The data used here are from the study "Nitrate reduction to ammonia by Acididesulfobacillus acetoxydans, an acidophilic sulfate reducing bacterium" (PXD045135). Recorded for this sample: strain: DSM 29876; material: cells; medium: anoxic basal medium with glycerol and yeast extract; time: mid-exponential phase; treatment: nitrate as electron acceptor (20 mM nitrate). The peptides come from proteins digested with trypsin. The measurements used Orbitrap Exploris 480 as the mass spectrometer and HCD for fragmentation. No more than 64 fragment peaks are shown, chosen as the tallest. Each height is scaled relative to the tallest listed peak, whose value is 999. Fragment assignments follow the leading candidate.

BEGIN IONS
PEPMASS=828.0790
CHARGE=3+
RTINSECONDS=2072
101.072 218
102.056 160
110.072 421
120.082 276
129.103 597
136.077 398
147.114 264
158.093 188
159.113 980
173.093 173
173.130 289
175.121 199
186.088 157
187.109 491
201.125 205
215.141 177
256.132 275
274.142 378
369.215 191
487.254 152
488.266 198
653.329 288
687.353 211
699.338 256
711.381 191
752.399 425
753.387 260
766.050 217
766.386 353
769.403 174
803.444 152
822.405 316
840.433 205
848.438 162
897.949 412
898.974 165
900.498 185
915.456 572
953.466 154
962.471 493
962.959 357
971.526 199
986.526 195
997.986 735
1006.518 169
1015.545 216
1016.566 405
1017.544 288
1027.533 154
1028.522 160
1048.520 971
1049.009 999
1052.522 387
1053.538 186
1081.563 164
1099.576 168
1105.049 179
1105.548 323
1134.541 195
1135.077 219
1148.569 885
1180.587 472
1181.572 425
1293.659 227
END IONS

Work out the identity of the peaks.
101.072: imm. Q, 102.056: imm. E, 110.072: imm. H, 136.077: imm. Y, 158.093: y1-NH3, 159.113: a2, 173.093: internal TA, 173.130: internal SL-CO, 175.121: y1, 187.109: b2, 201.125: internal SL, 215.141: internal LT, 256.132: b3-H2O, 274.142: b3, 369.215: b4-H2O, 488.266: b5, 653.329: y5, 711.381: y11++, 752.399: y6, 766.050: y19+++, 766.386: y19+++ isotope, 822.405: precursor-NH3+++, 840.433: y13++, 897.949: y14++, 915.456: y7, 953.466: y15-H2O++, 962.471: y15++, 997.986: y16++, 1048.520: y17++, 1052.522: y8, 1105.049: y18++, 1105.548: y18++ isotope, 1148.569: y19++, 1180.587: y9, 1293.659: y10

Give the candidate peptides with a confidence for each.
SVSLTAEDEEKIQHYVSEYVR (very strong, 99%)